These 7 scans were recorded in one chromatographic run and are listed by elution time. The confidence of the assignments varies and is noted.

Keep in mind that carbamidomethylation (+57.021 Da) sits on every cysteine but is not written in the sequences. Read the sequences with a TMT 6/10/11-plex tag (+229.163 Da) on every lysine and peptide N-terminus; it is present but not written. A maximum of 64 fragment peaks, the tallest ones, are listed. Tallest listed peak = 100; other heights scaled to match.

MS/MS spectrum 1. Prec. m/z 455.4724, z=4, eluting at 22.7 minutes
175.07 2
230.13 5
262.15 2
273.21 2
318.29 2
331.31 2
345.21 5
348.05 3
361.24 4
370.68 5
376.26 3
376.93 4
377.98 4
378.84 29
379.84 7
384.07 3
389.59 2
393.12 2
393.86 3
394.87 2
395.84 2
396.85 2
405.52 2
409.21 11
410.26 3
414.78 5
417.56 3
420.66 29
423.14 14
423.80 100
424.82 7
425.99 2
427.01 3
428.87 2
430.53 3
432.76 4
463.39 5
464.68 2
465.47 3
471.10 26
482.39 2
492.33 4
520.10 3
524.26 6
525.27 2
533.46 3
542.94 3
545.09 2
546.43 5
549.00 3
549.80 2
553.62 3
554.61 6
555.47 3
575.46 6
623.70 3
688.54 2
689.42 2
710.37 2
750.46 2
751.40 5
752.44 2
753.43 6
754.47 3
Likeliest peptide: DRGHREEGEDFSR
Chance of being right: 0.99
Could also be: none found
Share of listed intensity explained: 22%
Protein: Histidine rich calcium binding protein (Hrc, G5E8J6)
Organism: Mus musculus
Fragment matches:
175.07 2 y1
230.13 5 ?
262.15 2 y2
273.21 2 ?
318.29 2 ?
331.31 2 ?
345.21 5 b1
348.05 3 ?
361.24 4 ?
370.68 5 ?
376.26 3 ?
376.93 4 ?
377.98 4 ?
378.84 29 ?
379.84 7 ?
384.07 3 ?
389.59 2 ?
393.12 2 ?
393.86 3 ?
394.87 2 ?
395.84 2 ?
396.85 2 ?
405.52 2 ?
409.21 11 y3
410.26 3 y3 13C
414.78 5 ?
417.56 3 ?
420.66 29 y7 2+
423.14 14 ?
423.80 100 ?
424.82 7 ?
425.99 2 ?
427.01 3 ?
428.87 2 ?
430.53 3 ?
432.76 4 ?
463.39 5 ?
464.68 2 ?
465.47 3 ?
471.10 26 b10 3+
482.39 2 ?
492.33 4 ?
520.10 3 ?
524.26 6 y4
525.27 2 y4 13C
533.46 3 ?
542.94 3 ?
545.09 2 ?
546.43 5 ?
549.00 3 ?
549.80 2 ?
553.62 3 ?
554.61 6 ?
555.47 3 ?
575.46 6 ?
623.70 3 ?
688.54 2 ?
689.42 2 ?
710.37 2 y6
750.46 2 ?
751.40 5 ?
752.44 2 ?
753.43 6 ?
754.47 3 ?

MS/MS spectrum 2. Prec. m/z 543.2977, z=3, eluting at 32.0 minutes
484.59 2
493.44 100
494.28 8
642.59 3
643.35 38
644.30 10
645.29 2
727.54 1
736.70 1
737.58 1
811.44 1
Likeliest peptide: DKGEPGQEGPR
Chance of being right: 0.85
Could also be: none found
Share of listed intensity explained: 90%
Protein: Collagen alpha-1(VII) chain (Col7a1, Q63870)
Organism: Mus musculus
Fragment matches:
484.59 2 ?
493.44 100 b5 2+
494.28 8 ?
642.59 3 y10 2+
643.35 38 y6
644.30 10 y6 13C
645.29 2 ?
727.54 1 ?
736.70 1 ?
737.58 1 ?
811.44 1 ?

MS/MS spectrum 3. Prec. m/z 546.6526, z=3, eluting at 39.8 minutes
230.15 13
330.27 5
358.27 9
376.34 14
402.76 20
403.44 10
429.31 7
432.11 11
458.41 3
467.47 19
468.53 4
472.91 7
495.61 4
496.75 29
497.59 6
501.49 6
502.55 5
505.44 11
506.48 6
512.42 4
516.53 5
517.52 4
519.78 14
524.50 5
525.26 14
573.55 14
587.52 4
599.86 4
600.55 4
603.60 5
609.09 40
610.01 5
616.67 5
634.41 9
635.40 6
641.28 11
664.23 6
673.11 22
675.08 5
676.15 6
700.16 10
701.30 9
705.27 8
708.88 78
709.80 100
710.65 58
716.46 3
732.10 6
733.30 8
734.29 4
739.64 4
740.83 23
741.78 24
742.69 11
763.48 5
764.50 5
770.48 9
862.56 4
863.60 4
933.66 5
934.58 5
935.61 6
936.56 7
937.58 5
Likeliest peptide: QAM[Oxidation]EEAKK
Chance of being right: 0.90
Could also be: none found
Share of listed intensity explained: 13%
Protein: Nebulin (Neb, A0A571BF58)
Organism: Mus musculus
Fragment matches:
230.15 13 ?
330.27 5 a1
358.27 9 b1
376.34 14 y1
402.76 20 y3 2+
403.44 10 ?
429.31 7 b2
432.11 11 ?
458.41 3 ?
467.47 19 y4 2+
468.53 4 ?
472.91 7 ?
495.61 4 ?
496.75 29 ?
497.59 6 ?
501.49 6 ?
502.55 5 ?
505.44 11 ?
506.48 6 ?
512.42 4 ?
516.53 5 ?
517.52 4 ?
519.78 14 ?
524.50 5 ?
525.26 14 ?
573.55 14 ?
587.52 4 ?
599.86 4 ?
600.55 4 ?
603.60 5 ?
609.09 40 ?
610.01 5 ?
616.67 5 ?
634.41 9 ?
635.40 6 ?
641.28 11 y7 2+
664.23 6 ?
673.11 22 ?
675.08 5 ?
676.15 6 ?
700.16 10 ?
701.30 9 ?
705.27 8 b4
708.88 78 ?
709.80 100 ?
710.65 58 ?
716.46 3 ?
732.10 6 ?
733.30 8 ?
734.29 4 ?
739.64 4 ?
740.83 23 ?
741.78 24 ?
742.69 11 ?
763.48 5 ?
764.50 5 ?
770.48 9 ?
862.56 4 ?
863.60 4 ?
933.66 5 y4
934.58 5 ?
935.61 6 ?
936.56 7 ?
937.58 5 ?

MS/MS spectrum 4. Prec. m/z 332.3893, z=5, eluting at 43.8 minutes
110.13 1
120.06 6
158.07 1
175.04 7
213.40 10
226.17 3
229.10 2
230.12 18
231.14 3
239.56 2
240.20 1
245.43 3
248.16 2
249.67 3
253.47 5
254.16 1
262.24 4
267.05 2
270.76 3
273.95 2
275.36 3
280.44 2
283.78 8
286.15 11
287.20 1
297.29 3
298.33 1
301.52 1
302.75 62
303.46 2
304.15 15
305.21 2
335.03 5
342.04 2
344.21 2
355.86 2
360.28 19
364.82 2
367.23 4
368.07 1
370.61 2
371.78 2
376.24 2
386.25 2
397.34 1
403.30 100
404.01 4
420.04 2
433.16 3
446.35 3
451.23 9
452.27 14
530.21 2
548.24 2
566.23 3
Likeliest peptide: RHDKPDFER
Chance of being right: 0.99
Could also be: none found
Share of listed intensity explained: 47%
Protein: Titin (Ttn, A2ASS6)
Organism: Mus musculus
Fragment matches:
110.13 1 ?
120.06 6 immonium F
158.07 1 ?
175.04 7 y1
213.40 10 ?
226.17 3 ?
229.10 2 ?
230.12 18 ?
231.14 3 ?
239.56 2 ?
240.20 1 ?
245.43 3 ?
248.16 2 ?
249.67 3 ?
253.47 5 ?
254.16 1 ?
262.24 4 ?
267.05 2 ?
270.76 3 ?
273.95 2 ?
275.36 3 ?
280.44 2 ?
283.78 8 y4 2+
286.15 11 y2-H2O
287.20 1 ?
297.29 3 ?
298.33 1 ?
301.52 1 ?
302.75 62 ?
303.46 2 ?
304.15 15 y2
305.21 2 ?
335.03 5 ?
342.04 2 ?
344.21 2 ?
355.86 2 ?
360.28 19 ?
364.82 2 ?
367.23 4 ?
368.07 1 ?
370.61 2 ?
371.78 2 ?
376.24 2 ?
386.25 2 b1
397.34 1 ?
403.30 100 b6 3+
404.01 4 ?
420.04 2 ?
433.16 3 y3-H2O
446.35 3 ?
451.23 9 y3
452.27 14 b7 3+
530.21 2 ?
548.24 2 ?
566.23 3 y4

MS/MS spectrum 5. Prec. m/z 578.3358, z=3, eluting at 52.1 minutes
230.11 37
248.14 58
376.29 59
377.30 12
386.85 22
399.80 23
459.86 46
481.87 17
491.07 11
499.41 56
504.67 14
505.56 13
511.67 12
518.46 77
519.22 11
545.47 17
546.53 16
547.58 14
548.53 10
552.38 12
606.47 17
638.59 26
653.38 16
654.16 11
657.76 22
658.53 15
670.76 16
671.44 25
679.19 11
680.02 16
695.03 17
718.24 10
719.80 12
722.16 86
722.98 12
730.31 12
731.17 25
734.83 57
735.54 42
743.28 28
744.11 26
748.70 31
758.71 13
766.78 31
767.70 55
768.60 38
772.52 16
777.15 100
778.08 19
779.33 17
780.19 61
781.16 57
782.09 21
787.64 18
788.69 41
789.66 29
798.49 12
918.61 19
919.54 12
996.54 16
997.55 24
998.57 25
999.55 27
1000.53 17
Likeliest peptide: NIPVTLIDM[Oxidation]DK
Chance of being right: 0.75
Could also be: none found
Fragment matches:
230.11 37 ?
248.14 58 ?
376.29 59 y1
377.30 12 y1 13C
386.85 22 ?
399.80 23 ?
459.86 46 ?
481.87 17 ?
491.07 11 b7 2+ or y2
499.41 56 ?
504.67 14 ?
505.56 13 ?
511.67 12 ?
518.46 77 ?
519.22 11 ?
545.47 17 ?
546.53 16 ?
547.58 14 ?
548.53 10 ?
552.38 12 ?
606.47 17 ?
638.59 26 ?
653.38 16 b4
654.16 11 ?
657.76 22 ?
658.53 15 ?
670.76 16 ?
671.44 25 ?
679.19 11 ?
680.02 16 ?
695.03 17 ?
718.24 10 ?
719.80 12 ?
722.16 86 ?
722.98 12 ?
730.31 12 ?
731.17 25 ?
734.83 57 ?
735.54 42 ?
743.28 28 ?
744.11 26 ?
748.70 31 ?
758.71 13 ?
766.78 31 ?
767.70 55 ?
768.60 38 ?
772.52 16 ?
777.15 100 ?
778.08 19 ?
779.33 17 ?
780.19 61 ?
781.16 57 ?
782.09 21 ?
787.64 18 ?
788.69 41 ?
789.66 29 ?
798.49 12 ?
918.61 19 ?
919.54 12 ?
996.54 16 ?
997.55 24 ?
998.57 25 ?
999.55 27 ?
1000.53 17 ?

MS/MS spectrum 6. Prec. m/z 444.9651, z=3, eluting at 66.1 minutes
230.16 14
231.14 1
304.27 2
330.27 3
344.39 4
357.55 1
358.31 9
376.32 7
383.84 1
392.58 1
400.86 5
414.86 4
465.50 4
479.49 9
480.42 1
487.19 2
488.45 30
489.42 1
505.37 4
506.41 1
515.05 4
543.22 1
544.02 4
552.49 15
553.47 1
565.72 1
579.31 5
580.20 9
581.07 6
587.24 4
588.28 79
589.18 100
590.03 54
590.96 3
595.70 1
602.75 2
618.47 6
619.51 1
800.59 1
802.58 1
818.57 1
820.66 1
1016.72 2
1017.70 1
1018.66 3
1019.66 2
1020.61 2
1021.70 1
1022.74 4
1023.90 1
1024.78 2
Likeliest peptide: QM[Oxidation]LLILK
Chance of being right: 0.90
Could also be: none found
Share of listed intensity explained: 18%
Protein: AarF domain-containing protein kinase 1 (Adck1, Q9D0L4)
Organism: Mus musculus
Fragment matches:
230.16 14 ?
231.14 1 ?
304.27 2 ?
330.27 3 a1
344.39 4 ?
357.55 1 ?
358.31 9 b1 or y4 2+
376.32 7 y1
383.84 1 ?
392.58 1 ?
400.86 5 ?
414.86 4 y5 2+
465.50 4 ?
479.49 9 b6 2+
480.42 1 ?
487.19 2 b2-H2O
488.45 30 y6 2+
489.42 1 ?
505.37 4 b2
506.41 1 b2 13C
515.05 4 ?
543.22 1 ?
544.02 4 ?
552.49 15 ?
553.47 1 ?
565.72 1 ?
579.31 5 ?
580.20 9 ?
581.07 6 ?
587.24 4 ?
588.28 79 ?
589.18 100 ?
590.03 54 ?
590.96 3 ?
595.70 1 ?
602.75 2 ?
618.47 6 b3
619.51 1 b3 13C
800.59 1 ?
802.58 1 ?
818.57 1 ?
820.66 1 ?
1016.72 2 ?
1017.70 1 ?
1018.66 3 ?
1019.66 2 ?
1020.61 2 ?
1021.70 1 ?
1022.74 4 ?
1023.90 1 ?
1024.78 2 ?

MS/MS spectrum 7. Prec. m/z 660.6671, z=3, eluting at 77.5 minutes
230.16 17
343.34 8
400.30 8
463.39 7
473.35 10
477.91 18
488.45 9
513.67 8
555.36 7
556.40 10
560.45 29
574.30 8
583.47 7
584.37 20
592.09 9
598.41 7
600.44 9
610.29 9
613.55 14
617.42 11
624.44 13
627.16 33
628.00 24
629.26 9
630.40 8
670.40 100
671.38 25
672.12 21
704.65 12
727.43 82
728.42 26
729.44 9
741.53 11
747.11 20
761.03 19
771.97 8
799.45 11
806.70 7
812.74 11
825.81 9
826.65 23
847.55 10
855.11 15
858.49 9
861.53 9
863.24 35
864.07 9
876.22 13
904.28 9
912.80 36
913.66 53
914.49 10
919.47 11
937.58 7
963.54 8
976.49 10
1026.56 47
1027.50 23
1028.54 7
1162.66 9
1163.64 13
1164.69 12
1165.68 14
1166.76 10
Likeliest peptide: GPNGDAGRP[Oxidation]GEPGLMGPR
Chance of being right: 0.95
Could also be: none found
Share of listed intensity explained: 50%
Protein: Collagen alpha-2(I) chain (Col1a2, Q01149)
Organism: Mus musculus
Fragment matches:
230.16 17 ?
343.34 8 ?
400.30 8 ?
463.39 7 ?
473.35 10 ?
477.91 18 b8 2+
488.45 9 ?
513.67 8 y10 2+
555.36 7 ?
556.40 10 y5-NH3
560.45 29 ?
574.30 8 ?
583.47 7 ?
584.37 20 ?
592.09 9 y11 2+
598.41 7 ?
600.44 9 ?
610.29 9 ?
613.55 14 ?
617.42 11 ?
624.44 13 ?
627.16 33 b11 2+
628.00 24 ?
629.26 9 ?
630.40 8 ?
670.40 100 b5
671.38 25 b5 13C
672.12 21 ?
704.65 12 b13 2+ or y14-H2O 2+
727.43 82 y7
728.42 26 y7 13C
729.44 9 ?
741.53 11 b6
747.11 20 ?
761.03 19 b14 2+
771.97 8 ?
799.45 11 ?
806.70 7 ?
812.74 11 ?
825.81 9 ?
826.65 23 b15 2+
847.55 10 y17 2+
855.11 15 b16 2+
858.49 9 ?
861.53 9 ?
863.24 35 ?
864.07 9 ?
876.22 13 ?
904.28 9 ?
912.80 36 ?
913.66 53 y9
914.49 10 y9 13C
919.47 11 ?
937.58 7 b8-NH3
963.54 8 ?
976.49 10 ?
1026.56 47 y10
1027.50 23 y10 13C
1028.54 7 ?
1162.66 9 ?
1163.64 13 ?
1164.69 12 ?
1165.68 14 ?
1166.76 10 ?

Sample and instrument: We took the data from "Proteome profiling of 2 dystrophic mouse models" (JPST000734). The sample comes from Mus musculus. Conditions of this sample: strain: C57BL/6 background; material: tibialis anterior muscle; health: mixed: healthy and Duchenne muscular dystrophy models; time: 16 weeks of age; multiplexed genotypes: wild type, mdx, mdx52 (3 mice each). Peptides were generated by digestion with trypsin. The instrument was Q Exactive, and the fragmentation method was CID. MS2 resolution: low (0.5 m/z tolerance).